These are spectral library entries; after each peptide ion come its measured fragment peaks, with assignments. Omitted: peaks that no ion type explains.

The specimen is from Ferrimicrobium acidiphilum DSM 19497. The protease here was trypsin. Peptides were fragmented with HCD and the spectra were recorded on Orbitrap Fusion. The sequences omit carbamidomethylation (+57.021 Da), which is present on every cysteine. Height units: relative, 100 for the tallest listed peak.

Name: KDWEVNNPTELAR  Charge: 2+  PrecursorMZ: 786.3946
Mz 175.119 Int 12 (y1)
Mz 244.129 Int 17 (b2)
Mz 430.212 Int 22 (b3)
Mz 658.315 Int 19 (b5)
Mz 686.384 Int 60 (y6)
Mz 755.342 Int 12 (b6-NH3)
Mz 772.363 Int 19 (b6)
Mz 777.888 Int 70 (prec-NH3(2+))
Mz 800.426 Int 30 (y7)
Mz 869.387 Int 15 (b7-NH3)
Mz 886.399 Int 19 (b7)
Mz 914.470 Int 100 (y8)
Mz 1013.540 Int 62 (y9)
Mz 1142.578 Int 40 (y10)
Mz 1328.662 Int 54 (y11)
Mz 1443.692 Int 66 (y12)
Reliability: 99%

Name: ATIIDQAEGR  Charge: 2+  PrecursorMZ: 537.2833
Mz 145.097 Int 6 (a2)
Mz 173.091 Int 11 (b2)
Mz 199.180 Int 11 (int(II-CO))
Mz 227.175 Int 7 (int(II))
Mz 232.139 Int 8 (y2)
Mz 268.165 Int 41 (b3-H2O)
Mz 286.176 Int 11 (b3)
Mz 432.222 Int 12 (y4)
Mz 451.239 Int 8 (y8(2+))
Mz 528.271 Int 9 (prec-H2O(2+))
Mz 560.278 Int 20 (y5)
Mz 675.306 Int 100 (y6)
Mz 788.389 Int 94 (y7)
Mz 901.472 Int 29 (y8)
Reliability: 99%